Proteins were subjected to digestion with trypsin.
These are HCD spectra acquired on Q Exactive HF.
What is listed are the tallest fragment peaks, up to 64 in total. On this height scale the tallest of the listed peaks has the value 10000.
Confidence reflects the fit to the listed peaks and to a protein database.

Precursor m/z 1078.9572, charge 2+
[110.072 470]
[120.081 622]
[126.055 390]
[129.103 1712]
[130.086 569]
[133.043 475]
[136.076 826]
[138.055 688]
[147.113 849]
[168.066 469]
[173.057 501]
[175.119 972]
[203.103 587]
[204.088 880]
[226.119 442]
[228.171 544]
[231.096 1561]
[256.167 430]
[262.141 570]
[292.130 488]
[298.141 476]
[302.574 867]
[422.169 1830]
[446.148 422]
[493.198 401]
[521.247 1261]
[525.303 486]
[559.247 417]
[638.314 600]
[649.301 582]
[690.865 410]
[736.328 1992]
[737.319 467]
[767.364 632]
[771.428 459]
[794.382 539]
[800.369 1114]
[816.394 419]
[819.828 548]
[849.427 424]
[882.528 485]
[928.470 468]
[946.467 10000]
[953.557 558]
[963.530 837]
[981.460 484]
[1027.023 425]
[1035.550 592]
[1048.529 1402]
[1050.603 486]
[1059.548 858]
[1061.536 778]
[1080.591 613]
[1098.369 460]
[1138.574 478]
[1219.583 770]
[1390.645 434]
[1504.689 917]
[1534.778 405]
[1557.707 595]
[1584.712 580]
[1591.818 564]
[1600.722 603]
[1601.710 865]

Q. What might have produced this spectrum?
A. TEFDC[+57.0215]GGGNC[+57.0215]IPLSQVC[+57.0215]DK (0.99)

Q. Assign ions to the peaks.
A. 120.08 (imm(F)); 129.10 (y1-H2O); 130.09 (y1-NH3); 133.04 (imm(C(cam))); 147.11 (y1); 203.10 (a2); 231.10 (b2); 262.14 (y2); 422.17 (y3); 493.20 (b4); 521.25 (y4); 525.30 (int(PLSQV)); 649.30 (y5); 736.33 (y6); 849.43 (y7); 928.47 (y8-H2O); 946.47 (y8); 1059.55 (y9); 1098.37 (b10); 1219.58 (y10); 1390.65 (y12); 1504.69 (y14)

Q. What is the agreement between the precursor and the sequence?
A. Computed m/z 1078.9559, giving +1.2 ppm error.

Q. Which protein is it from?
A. PH domain-containing protein (GEV33_004640, A0A8J6HR49), residues 280 to 298.

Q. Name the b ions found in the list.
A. b2, b4 and b10.

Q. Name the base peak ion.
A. The peak at m/z 946.467 comes from y8, that is, the last 8 residues (PLSQVCDK), charge 1+.